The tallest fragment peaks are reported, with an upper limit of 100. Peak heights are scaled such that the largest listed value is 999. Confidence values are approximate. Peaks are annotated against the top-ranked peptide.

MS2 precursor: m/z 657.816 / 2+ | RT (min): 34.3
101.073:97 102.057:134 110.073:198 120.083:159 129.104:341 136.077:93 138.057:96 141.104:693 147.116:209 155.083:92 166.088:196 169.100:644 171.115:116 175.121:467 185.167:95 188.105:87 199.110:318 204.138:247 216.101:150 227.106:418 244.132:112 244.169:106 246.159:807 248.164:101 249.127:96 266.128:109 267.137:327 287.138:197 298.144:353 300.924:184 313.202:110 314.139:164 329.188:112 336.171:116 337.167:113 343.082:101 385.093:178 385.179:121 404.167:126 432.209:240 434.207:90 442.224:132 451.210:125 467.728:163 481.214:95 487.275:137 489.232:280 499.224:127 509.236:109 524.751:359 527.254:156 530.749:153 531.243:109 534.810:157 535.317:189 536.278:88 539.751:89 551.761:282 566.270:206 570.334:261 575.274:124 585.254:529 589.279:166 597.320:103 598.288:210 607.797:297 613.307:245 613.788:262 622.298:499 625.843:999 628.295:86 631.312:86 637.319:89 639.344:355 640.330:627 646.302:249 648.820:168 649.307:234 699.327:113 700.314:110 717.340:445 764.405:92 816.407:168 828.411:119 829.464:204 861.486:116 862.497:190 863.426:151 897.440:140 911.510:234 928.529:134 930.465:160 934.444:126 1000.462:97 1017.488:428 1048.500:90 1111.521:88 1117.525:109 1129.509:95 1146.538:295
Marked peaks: y1 +F at 166.088, y2 +T at 267.137, y5 +HAN at 589.279, y6 +G at 646.302, y7 +A at 717.340, y8 +V at 816.407, y9 +N at 930.465, y10 +S at 1017.488, y11 +E at 1146.538, y12^2 +P at 622.298, b2 +AP at 169.100, b3 +E at 298.144, b4 +S at 385.179, b5 +N at 499.224, b6 +V at 598.288, b9^2 +AGH at 432.209, b10 +A at 934.444, b10^2 at 467.728, b11 +N at 1048.500, b11^2 at 524.751, b12^2 +T at 575.274, y2-18 at 249.127, y4-18 at 434.207, y6-18 at 628.295, y7-18 at 699.327, y7-17 at 700.314, y10-17 at 1000.462, y11-17 at 1129.509, y12-17^2 at 613.788, b5-18 at 481.214, b12-18^2 at 566.270, a2 at 141.104, parent-17^2 at 649.307, int AGH at 266.128, int ANT at 287.138, int PES at 314.139, int AGHA at 337.167, int PESNV at 527.254, immonium E at 102.057, immonium H at 110.073, immonium F at 120.083
Call: APESNVAGHANTF
Confidence: 99%
Modifications: none
Elemental formula: C56H83N17O20
Calculated mass: 1313.6000 Da
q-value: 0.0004
Order not fixed by the main ion series: none

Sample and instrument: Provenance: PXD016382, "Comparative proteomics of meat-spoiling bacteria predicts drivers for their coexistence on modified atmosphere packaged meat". Sample details: material: bacterial cells; medium: meat simulation medium; time: exponential growth phase. For digestion, trypsin was used. The fragmentation method was HCD, and the measurements were made on Q Exactive HF-X.